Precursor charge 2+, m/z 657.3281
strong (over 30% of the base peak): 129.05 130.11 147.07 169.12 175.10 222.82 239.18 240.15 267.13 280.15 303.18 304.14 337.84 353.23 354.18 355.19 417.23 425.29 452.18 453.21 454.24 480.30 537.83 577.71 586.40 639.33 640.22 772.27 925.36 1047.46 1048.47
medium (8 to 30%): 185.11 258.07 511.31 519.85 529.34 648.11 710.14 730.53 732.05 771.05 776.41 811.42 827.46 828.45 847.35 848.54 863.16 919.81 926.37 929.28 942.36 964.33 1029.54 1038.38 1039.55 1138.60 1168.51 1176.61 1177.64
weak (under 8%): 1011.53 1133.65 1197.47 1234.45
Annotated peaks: 147.07: y1 | 776.41: y6 | 847.35: y7 | 1047.46: y9 | 1176.61: y10 | 267.13: b2 | 354.18: b3 | 811.42: b7 | 925.36: b8 | 1038.38: b9 | 519.85: b9(2+) | 129.05: y1-H2O | 258.07: y2-H2O | 1029.54: y9-H2O | 239.18: a2 | 648.11: prec-H2O(2+) | 355.19: b3 13C | 848.54: y7 13C | 926.37: b8 13C | 1177.64: y10 13C
Interpretation: HESLASWNLEK
Certainty: confident
PTMs: none; Elemental formula: C58H88N16O19; Theoretical neutral mass: 1312.6412 Da; Error: +0.4 ppm; Share of listed intensity explained: 34%; Bond coverage: 9 of 10; Protein match: Protein FAM162A isoform X1 (LOC108709281, A0A1L8H5J9); Residues whose order the peaks leave open: S6-W7

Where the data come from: This sample is of Xenopus laevis origin. The sample: material: egg extract; extract: biotinylated H3.3 N-terminal tail peptide pull-down, streptavidin beads. Digested with trypsin. Fragmentation by HCD; spectra measured on Orbitrap Fusion. Fragment tolerance: 0.5 m/z.